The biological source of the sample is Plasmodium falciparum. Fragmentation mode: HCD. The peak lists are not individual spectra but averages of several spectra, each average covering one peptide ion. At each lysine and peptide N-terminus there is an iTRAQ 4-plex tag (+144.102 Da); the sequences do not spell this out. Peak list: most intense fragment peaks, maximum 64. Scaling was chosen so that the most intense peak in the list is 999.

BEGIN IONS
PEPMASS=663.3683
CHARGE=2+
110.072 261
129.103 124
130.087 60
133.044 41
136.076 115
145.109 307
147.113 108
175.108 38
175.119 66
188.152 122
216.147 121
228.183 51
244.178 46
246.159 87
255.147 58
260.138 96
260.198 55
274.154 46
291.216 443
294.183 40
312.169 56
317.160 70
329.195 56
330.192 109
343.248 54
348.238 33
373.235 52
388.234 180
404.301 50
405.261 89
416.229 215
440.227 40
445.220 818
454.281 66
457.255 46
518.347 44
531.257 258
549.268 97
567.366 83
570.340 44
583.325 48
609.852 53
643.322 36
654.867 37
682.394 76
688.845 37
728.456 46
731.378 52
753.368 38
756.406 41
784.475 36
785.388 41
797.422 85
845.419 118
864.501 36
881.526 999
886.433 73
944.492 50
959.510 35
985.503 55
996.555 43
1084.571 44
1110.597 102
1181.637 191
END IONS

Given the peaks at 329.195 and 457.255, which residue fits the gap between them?
The gap amounts to 128.060; the matching residue is glutamine (Q) at residue mass 128.059.

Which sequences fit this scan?
- ANDPTLIQGPR | 0.99

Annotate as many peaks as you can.
y1 175.119
y3 329.195
y4 457.255
y5 570.340
y7 784.475
y8 881.526
y9 996.555
y10 1110.597
b1 216.147
b2 330.192
b3 445.220
b5 643.322
b6 756.406
y2-NH3 255.147
y4-NH3 440.227
y8-NH3 864.501
a1 188.152
tag ion 145.109

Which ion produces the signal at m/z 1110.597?
m/z 1110.597 is assigned as y10, that is, the last 10 residues (NDPTLIQGPR), charge 1+.